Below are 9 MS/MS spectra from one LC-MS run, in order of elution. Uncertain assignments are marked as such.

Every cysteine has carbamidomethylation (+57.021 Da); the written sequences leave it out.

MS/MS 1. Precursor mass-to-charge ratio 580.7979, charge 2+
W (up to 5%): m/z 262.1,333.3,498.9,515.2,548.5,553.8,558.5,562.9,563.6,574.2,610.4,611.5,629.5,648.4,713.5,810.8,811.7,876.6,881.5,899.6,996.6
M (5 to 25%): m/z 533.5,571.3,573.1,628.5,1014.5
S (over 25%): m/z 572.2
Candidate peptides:
1) QREVDSLADK - 0.99
Error: -1.8 ppm
Bond coverage: 3 of 9
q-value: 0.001
Order taken from the database: Q1-D5, S6-L7, D9-K10
Explained peaks:
333.3: y3
533.5: y5
572.2: p-H2O++
610.4: b5-H2O
628.5: b5
629.5: b5 13C
899.6: b8
996.6: b9-H2O

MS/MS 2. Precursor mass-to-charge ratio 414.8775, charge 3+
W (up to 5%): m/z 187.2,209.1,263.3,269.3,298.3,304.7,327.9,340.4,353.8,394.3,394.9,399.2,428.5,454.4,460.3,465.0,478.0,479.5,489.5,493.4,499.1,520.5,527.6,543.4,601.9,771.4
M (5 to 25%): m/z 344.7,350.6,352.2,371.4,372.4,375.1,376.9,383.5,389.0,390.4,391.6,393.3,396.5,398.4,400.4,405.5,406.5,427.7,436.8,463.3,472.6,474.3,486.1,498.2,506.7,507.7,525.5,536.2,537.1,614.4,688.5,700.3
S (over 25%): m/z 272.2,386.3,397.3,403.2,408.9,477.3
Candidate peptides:
1) GNHVEYATVPR - 0.98
Error: -3.7 ppm
Bond coverage: 6 of 10
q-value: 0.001
Order taken from the database: G1-N2, H3-E5, P10-R11
Explained peaks:
272.2: y2
353.8: y6++
371.4: y3
386.3: b7++
408.9: p-H2O+++
436.8: b8++
454.4: y4-H2O
472.6: y4
477.3: b9-H2O++
536.2: y9++
543.4: y5
700.3: b6
771.4: b7

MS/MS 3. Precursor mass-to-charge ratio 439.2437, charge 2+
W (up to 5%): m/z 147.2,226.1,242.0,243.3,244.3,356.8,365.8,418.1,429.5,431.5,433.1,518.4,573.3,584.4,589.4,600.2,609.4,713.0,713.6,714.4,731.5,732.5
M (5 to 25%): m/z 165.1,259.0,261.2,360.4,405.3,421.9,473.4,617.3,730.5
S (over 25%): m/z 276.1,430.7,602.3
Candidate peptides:
1) FQELVNK - 0.99
Error: +2.7 ppm
Bond coverage: 6 of 6
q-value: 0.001
Order taken from the database: none
Explained peaks:
147.2: y1
261.2: y2
276.1: b2
356.8: y6-H2O++
360.4: y3
365.8: y6++
405.3: b3
473.4: y4
518.4: b4
584.4: y5-H2O
602.3: y5
617.3: b5
730.5: y6
731.5: b6
732.5: b6 13C

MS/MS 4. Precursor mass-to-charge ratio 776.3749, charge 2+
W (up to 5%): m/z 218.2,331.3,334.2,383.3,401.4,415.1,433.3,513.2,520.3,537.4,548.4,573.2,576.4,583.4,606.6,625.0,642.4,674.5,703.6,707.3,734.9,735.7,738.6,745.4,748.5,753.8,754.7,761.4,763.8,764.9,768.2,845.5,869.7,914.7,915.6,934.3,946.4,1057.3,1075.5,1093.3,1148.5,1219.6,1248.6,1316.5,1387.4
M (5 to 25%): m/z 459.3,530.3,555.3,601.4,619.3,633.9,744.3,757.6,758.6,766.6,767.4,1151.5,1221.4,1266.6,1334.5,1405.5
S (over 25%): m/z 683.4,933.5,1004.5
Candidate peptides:
1) SVVDM(ox)APETM(ox)GALAK - 0.99
Error: +2.1 ppm
Bond coverage: 11 of 14
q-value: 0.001
Order taken from the database: S1-V2, P7-E8, G11-A12
Explained peaks:
218.2: y2
331.3: y3
459.3: y5
520.3: a5
530.3: b5-H2O
548.4: b5
576.4: y11++
601.4: b6-H2O
619.3: b6
633.9: y12++
674.5: y13-H2O++
683.4: y13++
707.3: y7
767.4: p-H2O++
845.5: b8
933.5: y9
934.3: y9 13C
946.4: b9
1004.5: y10
1075.5: b10-H2O
1093.3: b10
1151.5: y11
1221.4: b12
1266.6: y12
1334.5: b13
1405.5: b14

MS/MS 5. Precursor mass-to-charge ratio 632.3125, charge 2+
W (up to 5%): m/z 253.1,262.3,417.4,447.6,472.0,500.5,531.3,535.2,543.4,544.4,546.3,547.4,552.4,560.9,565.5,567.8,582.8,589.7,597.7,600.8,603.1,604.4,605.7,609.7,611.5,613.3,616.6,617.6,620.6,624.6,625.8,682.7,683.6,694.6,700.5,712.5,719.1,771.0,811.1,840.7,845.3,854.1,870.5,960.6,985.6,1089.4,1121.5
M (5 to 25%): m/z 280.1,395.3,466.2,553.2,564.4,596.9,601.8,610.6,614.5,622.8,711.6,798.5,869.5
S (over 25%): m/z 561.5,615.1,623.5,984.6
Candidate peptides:
1) AAHDASFFLER - 0.99
Error: +4.8 ppm
Bond coverage: 9 of 10
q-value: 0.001
Order taken from the database: L9-E10
Explained peaks:
262.3: b3-H2O
280.1: b3
395.3: b4
417.4: y3
466.2: b5
553.2: b6
561.5: y9++
564.4: y4
565.5: y4 13C
596.9: y10++
623.5: p-H2O++
700.5: b7
711.6: y5
712.5: y5 13C
798.5: y6
869.5: y7
870.5: y7 13C
984.6: y8
985.6: y8 13C
1089.4: b10

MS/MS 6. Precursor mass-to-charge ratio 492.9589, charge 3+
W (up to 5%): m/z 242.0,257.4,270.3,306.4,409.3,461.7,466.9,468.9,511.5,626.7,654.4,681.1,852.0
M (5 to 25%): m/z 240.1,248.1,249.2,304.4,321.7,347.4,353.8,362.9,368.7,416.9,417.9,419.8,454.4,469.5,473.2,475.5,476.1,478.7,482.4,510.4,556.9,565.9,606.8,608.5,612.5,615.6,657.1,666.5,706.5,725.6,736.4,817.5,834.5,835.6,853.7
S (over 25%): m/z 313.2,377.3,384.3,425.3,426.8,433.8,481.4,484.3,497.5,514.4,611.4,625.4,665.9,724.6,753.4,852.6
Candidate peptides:
1) RLNLQQLTYVTK - 0.99
Error: +6.0 ppm
Bond coverage: 10 of 11
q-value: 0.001
Order taken from the database: R1-L2
Explained peaks:
249.2: b4++
270.3: b2
306.4: y5++
313.2: b5++
347.4: y3
362.9: y6++
377.3: b6++
384.3: b3
417.9: y7-H2O++
426.8: y7++
433.8: b7++
475.5: b8-H2O++
484.3: b8++
497.5: b4
510.4: y4
511.5: y4 13C
556.9: b9-H2O++
565.9: b9++
608.5: b5-NH3
611.4: y5
612.5: y5 13C
615.6: b10++
625.4: b5
657.1: b11-H2O++
665.9: b11++
706.5: y6-H2O
724.6: y6
725.6: y6 13C
736.4: b6-NH3
753.4: b6
852.6: y7
853.7: y7 13C

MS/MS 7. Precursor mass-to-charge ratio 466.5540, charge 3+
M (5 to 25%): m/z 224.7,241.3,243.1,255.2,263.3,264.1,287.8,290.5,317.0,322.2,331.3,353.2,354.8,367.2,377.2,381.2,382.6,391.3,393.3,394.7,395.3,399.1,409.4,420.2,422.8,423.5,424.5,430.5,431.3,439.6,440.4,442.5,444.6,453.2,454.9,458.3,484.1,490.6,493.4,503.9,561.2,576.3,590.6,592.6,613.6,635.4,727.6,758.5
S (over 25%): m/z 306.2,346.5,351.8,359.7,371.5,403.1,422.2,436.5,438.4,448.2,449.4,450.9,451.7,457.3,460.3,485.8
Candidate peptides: not identified

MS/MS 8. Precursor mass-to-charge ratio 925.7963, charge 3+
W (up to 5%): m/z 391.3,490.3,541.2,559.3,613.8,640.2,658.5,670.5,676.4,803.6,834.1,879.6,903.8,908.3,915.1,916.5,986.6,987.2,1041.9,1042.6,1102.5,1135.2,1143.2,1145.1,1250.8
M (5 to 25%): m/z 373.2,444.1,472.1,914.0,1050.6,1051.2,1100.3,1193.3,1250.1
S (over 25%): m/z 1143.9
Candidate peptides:
1) EFNVSVQDVTAFVLGGHGDTM(ox)VPLAR - 0.90
Error: -1.0 ppm
Bond coverage: 7 of 25
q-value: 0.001
Order taken from the database: E1-F2, D8-V9, T10-R26
Explained peaks:
373.2: b3-H2O
472.1: b4-H2O
490.3: b4
879.6: y17++
986.6: y19++
1050.6: y20++
1100.3: y21++
1143.9: y22++
1193.3: y23++
1250.1: y24++

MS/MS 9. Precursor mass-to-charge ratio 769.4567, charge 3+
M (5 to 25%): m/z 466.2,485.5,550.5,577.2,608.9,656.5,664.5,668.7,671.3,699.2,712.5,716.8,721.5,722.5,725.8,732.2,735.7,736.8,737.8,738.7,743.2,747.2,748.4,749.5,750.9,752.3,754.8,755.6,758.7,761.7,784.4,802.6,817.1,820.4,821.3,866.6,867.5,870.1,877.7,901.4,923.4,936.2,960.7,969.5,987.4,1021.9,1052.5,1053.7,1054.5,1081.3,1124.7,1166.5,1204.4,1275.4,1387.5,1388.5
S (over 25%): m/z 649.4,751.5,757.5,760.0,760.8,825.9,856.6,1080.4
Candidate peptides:
1) LPLLLVPTTAGTGSEVTPISIVK - 0.60
2) something unlisted - 0.40
Explained peaks:
550.5: b5
608.9: b13-H2O++
649.4: b6
656.5: y6
721.5: y15-H2O++
725.8: b15++
757.5: y7
817.1: b17-H2O++
825.9: b17++
856.6: y8
870.1: y18-H2O++
1080.4: b22++

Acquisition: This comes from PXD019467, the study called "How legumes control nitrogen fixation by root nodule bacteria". Species sampled: Rhizobium johnstonii 3841. Cleavage enzyme: trypsin. The mass spectrometer used was LTQ Orbitrap, with CID as the fragmentation method. The fragment scans are low resolution (about ±0.5 m/z).